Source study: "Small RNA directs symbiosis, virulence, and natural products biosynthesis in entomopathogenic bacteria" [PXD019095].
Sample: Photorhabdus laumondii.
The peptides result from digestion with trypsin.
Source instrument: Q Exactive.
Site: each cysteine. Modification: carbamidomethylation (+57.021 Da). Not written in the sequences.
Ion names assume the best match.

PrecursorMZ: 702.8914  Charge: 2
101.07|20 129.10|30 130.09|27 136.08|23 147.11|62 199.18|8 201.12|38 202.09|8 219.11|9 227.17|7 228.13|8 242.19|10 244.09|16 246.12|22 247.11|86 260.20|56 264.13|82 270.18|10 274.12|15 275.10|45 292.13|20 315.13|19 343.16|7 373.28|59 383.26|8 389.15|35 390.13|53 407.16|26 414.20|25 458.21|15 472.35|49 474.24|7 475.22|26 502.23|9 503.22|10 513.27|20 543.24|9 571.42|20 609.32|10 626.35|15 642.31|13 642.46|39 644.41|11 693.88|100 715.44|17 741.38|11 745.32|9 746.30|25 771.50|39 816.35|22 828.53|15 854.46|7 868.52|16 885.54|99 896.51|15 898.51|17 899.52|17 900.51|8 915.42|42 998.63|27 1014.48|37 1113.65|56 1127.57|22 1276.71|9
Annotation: 147.11 (y1), 260.20 (y2), 373.28 (y3), 472.35 (y4), 571.42 (y5), 642.46 (y6), 771.50 (y7), 885.54 (y8), 998.63 (y9), 1113.65 (y10), 1276.71 (y11), 292.13 (b2), 407.16 (b3), 129.10 (y1-18), 130.09 (y1-17), 242.19 (y2-18), 868.52 (y8-17), 274.12 (b2-18), 275.10 (b2-17), 389.15 (b3-18), 390.13 (b3-17), 502.23 (b4-18), 503.22 (b4-17), 745.32 (b6-18), 746.30 (b6-17), 816.35 (b7-18), 915.42 (b8-18), 1014.48 (b9-18), 1127.57 (b10-18), 101.07 (a1), 264.13 (a2), 693.88 (parent-18^2+), 199.18 (internal LL-28), 227.17 (internal LL), 228.13 (internal IN), 244.09 (internal NE), 270.18 (internal AVV), 315.13 (internal NEA), 343.16 (internal DIN), 383.26 (internal AVVL), 414.20 (internal NEAV), 136.08 (imm(Y))
Top hit: QYDINEAVVLLK (prob. 0.99)
Modified residues: none
Formula: C64H105N15O20
Monoisotopic mass: 1403.7660 Da
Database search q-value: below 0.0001
Source protein: Large ribosomal subunit protein uL1 (rplA, Q7N9A7)
Location: 20-31
Species: Photorhabdus laumondii
Observed mass: 1403.768 Da